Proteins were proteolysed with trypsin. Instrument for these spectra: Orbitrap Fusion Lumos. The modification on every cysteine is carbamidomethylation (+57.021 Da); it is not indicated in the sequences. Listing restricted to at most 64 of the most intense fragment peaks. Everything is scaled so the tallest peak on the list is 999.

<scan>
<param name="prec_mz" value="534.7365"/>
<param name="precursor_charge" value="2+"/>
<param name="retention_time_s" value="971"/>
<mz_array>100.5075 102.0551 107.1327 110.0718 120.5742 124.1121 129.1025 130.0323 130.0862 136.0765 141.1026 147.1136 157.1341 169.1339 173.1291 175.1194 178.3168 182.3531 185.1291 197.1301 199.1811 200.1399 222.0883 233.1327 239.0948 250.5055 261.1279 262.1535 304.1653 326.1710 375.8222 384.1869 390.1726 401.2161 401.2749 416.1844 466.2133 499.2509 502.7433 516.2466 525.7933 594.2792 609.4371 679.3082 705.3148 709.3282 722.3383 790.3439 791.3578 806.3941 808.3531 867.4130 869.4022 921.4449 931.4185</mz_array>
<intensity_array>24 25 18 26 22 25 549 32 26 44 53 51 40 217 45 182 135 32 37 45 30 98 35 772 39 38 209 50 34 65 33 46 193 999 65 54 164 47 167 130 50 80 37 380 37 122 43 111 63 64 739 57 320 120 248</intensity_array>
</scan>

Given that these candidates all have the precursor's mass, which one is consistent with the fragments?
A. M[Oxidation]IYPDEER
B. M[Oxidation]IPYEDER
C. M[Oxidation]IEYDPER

M[Oxidation]IEYDPER, labeled C. Matched b and y ions stand at 5 for A, 5 for B and 9 for C.

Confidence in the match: 99%
Assigned peaks:
401.2161,y3
233.1327,a2
808.3531,y6
679.3082,y5
261.1279,b2
390.1726,b3
175.1194,y1
502.7433,p-CH4SO++
516.2466,y4
921.4449,y7
790.3439,y6-H2O
326.1710,b3-CH4SO
384.1869,y3-NH3
197.1301,b2-CH4SO
136.0765,imm(Y)
304.1653,y2
102.0551,imm(E)